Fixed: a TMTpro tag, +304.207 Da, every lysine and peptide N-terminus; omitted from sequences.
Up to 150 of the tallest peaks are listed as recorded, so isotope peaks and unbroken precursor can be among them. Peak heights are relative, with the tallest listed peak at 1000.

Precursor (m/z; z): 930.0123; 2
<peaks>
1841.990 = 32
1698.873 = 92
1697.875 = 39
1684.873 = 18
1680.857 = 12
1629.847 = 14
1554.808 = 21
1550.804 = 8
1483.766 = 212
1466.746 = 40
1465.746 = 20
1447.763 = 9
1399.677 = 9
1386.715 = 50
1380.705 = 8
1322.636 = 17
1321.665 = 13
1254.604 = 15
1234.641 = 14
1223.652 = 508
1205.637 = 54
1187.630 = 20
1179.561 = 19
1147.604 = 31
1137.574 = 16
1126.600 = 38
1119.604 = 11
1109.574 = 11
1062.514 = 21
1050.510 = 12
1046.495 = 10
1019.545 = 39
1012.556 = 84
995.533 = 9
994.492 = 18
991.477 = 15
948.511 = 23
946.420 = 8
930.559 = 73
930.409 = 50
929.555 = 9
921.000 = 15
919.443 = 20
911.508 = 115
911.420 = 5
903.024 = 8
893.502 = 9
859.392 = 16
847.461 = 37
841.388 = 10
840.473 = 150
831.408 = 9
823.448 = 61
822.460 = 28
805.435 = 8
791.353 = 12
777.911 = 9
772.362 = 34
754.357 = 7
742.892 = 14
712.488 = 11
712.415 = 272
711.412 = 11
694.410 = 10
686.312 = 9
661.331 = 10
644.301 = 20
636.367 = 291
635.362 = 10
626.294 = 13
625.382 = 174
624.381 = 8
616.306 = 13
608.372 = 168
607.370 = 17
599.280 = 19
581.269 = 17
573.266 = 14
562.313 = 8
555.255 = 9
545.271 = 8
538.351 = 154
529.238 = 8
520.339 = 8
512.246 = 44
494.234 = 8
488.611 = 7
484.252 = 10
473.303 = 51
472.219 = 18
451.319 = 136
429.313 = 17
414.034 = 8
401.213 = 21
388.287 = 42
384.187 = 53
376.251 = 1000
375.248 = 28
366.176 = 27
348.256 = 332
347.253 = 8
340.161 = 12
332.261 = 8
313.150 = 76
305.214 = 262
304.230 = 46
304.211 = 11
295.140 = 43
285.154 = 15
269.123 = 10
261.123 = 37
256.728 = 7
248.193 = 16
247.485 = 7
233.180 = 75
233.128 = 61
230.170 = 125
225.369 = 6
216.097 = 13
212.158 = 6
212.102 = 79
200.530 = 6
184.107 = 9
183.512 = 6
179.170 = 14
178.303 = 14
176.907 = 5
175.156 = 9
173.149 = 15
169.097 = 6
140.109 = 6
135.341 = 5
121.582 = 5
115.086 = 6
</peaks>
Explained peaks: y1 at 451.319, y2 at 538.351, y3 at 625.382, y4 at 712.415, y5 at 840.473, y6 at 911.508, y7 at 1012.556, y8 at 1126.600, y9 at 1223.652, y10 at 1386.715, y11 at 1483.766, b1 at 376.251, b2 at 473.303, b3 at 636.367, b5 at 847.461, b6 at 948.511, b7 at 1019.545, b8 at 1147.604, b9 at 1234.641, b10 at 1321.665, y2-H2O at 520.339, y3-H2O at 607.370, y4-H2O at 694.410, y5-H2O at 822.460, y5-NH3 at 823.448, y6-H2O at 893.502, y7-NH3 at 995.533, y8-NH3 at 1109.574, y9-H2O at 1205.637, y11-H2O at 1465.746, y11-NH3 at 1466.746, a1 at 348.256, a3 at 608.372, a8 at 1119.604, parent-H2O(2+) at 921.000, int(PN-CO) at 184.107, int(PN) at 212.102, int(NT) at 216.097, int(PY-CO) at 233.128, int(PY) at 261.123, int(PNT-H2O) at 295.140, int(PNT) at 313.150, int(PNTA) at 384.187, int(PYPN) at 472.219, int(PNTAQ) at 512.246, int(PYPNT) at 573.266, int(PNTAQS) at 599.280, int(PYPNTA) at 644.301, cleaved tag at 305.214
Candidates: {"APYPNTAQSSSK": 0.99}
Modified residues: only the fixed ones
Molecular formula: C69[13C]14H133N17[15N]4O26
Monoisotopic mass: 1858.0082 Da
Precursor error: +1.0 ppm
Matched intensity: 77%
Taxon: Mus musculus
Precursor neutral mass: 1858.010 Da

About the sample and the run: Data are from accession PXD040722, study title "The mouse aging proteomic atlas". Sample species: Mus musculus. The sample: strain: C57BL/6J; genotype: wild type; mixed in run: ages 6, 15, 24 and 30 months. Protease used: trypsin. Source instrument: Orbitrap Fusion Lumos.